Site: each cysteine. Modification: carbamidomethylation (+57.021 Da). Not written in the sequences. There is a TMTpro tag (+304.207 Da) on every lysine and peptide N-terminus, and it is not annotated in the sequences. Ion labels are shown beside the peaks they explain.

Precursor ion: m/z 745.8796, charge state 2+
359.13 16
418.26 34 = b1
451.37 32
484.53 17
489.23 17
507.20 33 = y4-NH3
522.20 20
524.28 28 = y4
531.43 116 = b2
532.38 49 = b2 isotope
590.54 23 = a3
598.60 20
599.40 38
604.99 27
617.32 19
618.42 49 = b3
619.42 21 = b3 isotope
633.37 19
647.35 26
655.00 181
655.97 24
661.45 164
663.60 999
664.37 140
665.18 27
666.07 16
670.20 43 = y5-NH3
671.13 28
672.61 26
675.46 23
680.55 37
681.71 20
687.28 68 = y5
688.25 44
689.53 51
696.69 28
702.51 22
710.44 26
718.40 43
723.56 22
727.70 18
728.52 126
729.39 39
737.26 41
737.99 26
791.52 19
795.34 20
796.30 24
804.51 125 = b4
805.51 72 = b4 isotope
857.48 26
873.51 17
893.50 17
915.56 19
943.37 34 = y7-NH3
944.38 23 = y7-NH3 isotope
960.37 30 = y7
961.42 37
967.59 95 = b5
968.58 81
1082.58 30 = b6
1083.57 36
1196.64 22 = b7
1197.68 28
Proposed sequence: LISWYDNEF
Estimated confidence: near certain
Competing matches: none
PTMs: only the fixed ones; Calculated mass: 1489.7414 Da; Mass error: +2.2 ppm; Intensity explained: 25%; Bond coverage: 7 of 8; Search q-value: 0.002; Source protein: Glyceraldehyde-3-phosphate dehydrogenase (GAPDH, P04406); Taxon: Homo sapiens; Termini: one end was not made by the enzyme; Order not shown by the fragments: E8-F9

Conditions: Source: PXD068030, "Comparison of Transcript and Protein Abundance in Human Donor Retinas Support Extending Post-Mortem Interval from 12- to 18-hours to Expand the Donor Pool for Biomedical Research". Sample: Homo sapiens. The sample: material: retina (macular punch inferior to fovea); mixed in multiplex: post-mortem interval 12 h and 18 h, 7 donors; fraction: high pH fraction 27% acetonitrile. The protease used was trypsin. Fragmentation: CID; instrument: Orbitrap Eclipse. Fragment masses are of low resolution, good to about 0.5 m/z.